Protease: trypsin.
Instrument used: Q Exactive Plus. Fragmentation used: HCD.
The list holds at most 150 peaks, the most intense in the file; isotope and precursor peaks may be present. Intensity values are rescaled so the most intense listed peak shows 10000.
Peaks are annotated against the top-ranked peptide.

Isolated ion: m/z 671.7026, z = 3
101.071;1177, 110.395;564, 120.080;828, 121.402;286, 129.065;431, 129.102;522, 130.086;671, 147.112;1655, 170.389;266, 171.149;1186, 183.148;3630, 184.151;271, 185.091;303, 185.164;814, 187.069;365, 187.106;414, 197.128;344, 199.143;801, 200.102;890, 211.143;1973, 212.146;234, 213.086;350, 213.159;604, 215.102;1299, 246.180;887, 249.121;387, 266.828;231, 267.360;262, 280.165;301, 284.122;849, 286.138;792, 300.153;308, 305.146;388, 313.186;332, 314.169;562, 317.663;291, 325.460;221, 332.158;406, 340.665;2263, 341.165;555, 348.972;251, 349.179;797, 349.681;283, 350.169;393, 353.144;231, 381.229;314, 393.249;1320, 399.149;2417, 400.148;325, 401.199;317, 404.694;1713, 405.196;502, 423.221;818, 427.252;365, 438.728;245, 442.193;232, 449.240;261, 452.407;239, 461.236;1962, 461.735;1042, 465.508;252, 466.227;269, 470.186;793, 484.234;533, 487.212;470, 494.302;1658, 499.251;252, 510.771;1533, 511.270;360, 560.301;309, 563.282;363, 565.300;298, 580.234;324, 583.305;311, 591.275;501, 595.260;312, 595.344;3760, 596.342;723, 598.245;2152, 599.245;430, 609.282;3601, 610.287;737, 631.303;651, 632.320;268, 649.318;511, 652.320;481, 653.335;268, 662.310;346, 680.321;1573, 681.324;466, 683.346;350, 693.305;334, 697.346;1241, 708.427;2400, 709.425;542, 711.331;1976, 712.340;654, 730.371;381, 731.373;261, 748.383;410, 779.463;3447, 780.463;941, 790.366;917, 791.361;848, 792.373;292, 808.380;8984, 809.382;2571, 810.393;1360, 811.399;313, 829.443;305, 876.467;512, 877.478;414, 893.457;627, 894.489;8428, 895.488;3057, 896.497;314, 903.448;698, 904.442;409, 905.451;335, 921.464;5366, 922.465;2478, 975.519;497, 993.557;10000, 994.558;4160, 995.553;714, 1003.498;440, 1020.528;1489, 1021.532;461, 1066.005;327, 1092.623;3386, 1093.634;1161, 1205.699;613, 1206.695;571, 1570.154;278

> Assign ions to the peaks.
m/z 147.11: y1
m/z 246.18: y2
m/z 393.25: y3
m/z 197.13: y3++
m/z 494.30: y4
m/z 595.34: y5
m/z 708.43: y6
m/z 779.46: y7
m/z 894.49: y8
m/z 993.56: y9
m/z 1092.62: y10
m/z 1205.70: y11
m/z 211.14: b2
m/z 423.22: b4
m/z 609.28: b6
m/z 680.32: b7
m/z 808.38: b8
m/z 921.46: b9
m/z 1020.53: b10
m/z 129.10: y1-H2O
m/z 130.09: y1-NH3
m/z 381.23: y7-H2O++
m/z 876.47: y8-H2O
m/z 893.46: y17-NH3++
m/z 591.28: b6-H2O
m/z 662.31: b7-H2O
m/z 790.37: b8-H2O
m/z 903.45: b9-H2O
m/z 1003.50: b10-NH3
m/z 183.15: a2
m/z 171.15: internal VV-CO
m/z 185.09: internal PD-CO
m/z 185.16: internal LV-CO
m/z 187.07: internal DA
m/z 187.11: internal VD-CO
m/z 199.14: internal VV
m/z 200.10: internal AQ
m/z 213.09: internal PD
m/z 213.16: internal LV
m/z 215.10: internal VD
m/z 249.12: internal TF
m/z 284.12: internal PDA
m/z 286.14: internal VDA
m/z 300.15: internal DAL
m/z 313.19: internal AQL
m/z 314.17: internal VVD
m/z 332.16: internal TTF-H2O
m/z 350.17: internal TTF
m/z 399.15: internal PDAD
m/z 401.20: internal DALT
m/z 427.25: internal LVVD
m/z 449.24: internal TTFV
m/z 470.19: internal PDADA
m/z 598.25: internal PDADAQ
m/z 101.07: imm. Q
m/z 120.08: imm. F
m/z 184.15: a2 13C
m/z 212.15: b2 13C
m/z 400.15: internal PDAD 13C
m/z 596.34: y5 13C
m/z 599.25: internal PDADAQ 13C
m/z 610.29: b6 13C
m/z 681.32: b7 13C
m/z 709.43: y6 13C
m/z 780.46: y7 13C
m/z 809.38: b8 13C
m/z 810.39: b8 13C2
m/z 811.40: b8 13C3
m/z 877.48: y8-H2O 13C
m/z 895.49: y8 13C
m/z 896.50: y8 13C2
m/z 922.47: b9 13C
m/z 994.56: y9 13C
m/z 995.55: y9 13C2
m/z 1021.53: b10 13C
m/z 1093.63: y10 13C
m/z 1206.70: y11 13C

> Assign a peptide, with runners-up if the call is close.
PLPDADAQLVVDALTTFVK
Posterior probability: 99%

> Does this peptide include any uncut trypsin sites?
No missed cleavages.